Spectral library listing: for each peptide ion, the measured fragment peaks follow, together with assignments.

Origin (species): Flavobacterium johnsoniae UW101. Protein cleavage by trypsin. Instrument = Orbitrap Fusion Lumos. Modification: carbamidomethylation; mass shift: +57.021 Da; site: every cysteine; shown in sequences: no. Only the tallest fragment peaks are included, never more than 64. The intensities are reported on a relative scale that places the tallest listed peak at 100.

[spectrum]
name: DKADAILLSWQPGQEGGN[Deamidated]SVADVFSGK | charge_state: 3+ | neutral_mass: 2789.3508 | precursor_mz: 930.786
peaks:
159.091	46% W immonium
204.133	25% y(2)
229.117	22%
244.092	29% int. EGG
246.122	20% int. SW-CO
258.107	20% int. QE
274.117	25% int. SW
283.139	58% int. QPG
291.165	59% y(3)
298.118	17%
300.154	41% int. DAI
315.128	48% int. GQE
355.160	27%
357.175	19%
371.191	19% int. ADAI
412.181	32% b(4)-H2O
428.212	34%
430.191	20% b(4)
438.233	71% y(4)
499.250	17%
534.257	22%
537.300	29% y(5)
569.775	45% y(12)^2
590.799	25%
614.311	45% b(6)
626.317	23%
641.250	20%
652.326	26% y(6)
661.836	17%
723.362	34% y(7)
727.395	45% b(7)
768.361	19%
775.356	30% y(16)^2
822.438	18% y(8)
823.437	23%
839.398	32%
840.478	17% b(8)
909.465	55% y(9)
927.510	17% b(9)
938.464	20%
952.479	67%
996.471	18%
1013.412	27%
1024.492	24% y(10)
1051.549	25%
1065.560	24%
1067.505	50%
1081.511	27% y(11)
1136.606	22%
1138.535	100% y(12)
1152.592	16%
1180.588	44%
1209.582	34%
1223.626	22% b(11)-H2O
1251.623	45%
1267.572	23% y(13)
1293.672	18%
1294.665	29%
1322.661	58%
1379.677	20%
1435.742	23%
1437.700	17%
1549.707	30% y(16)
1550.742	27%
Assignment confidence: almost certain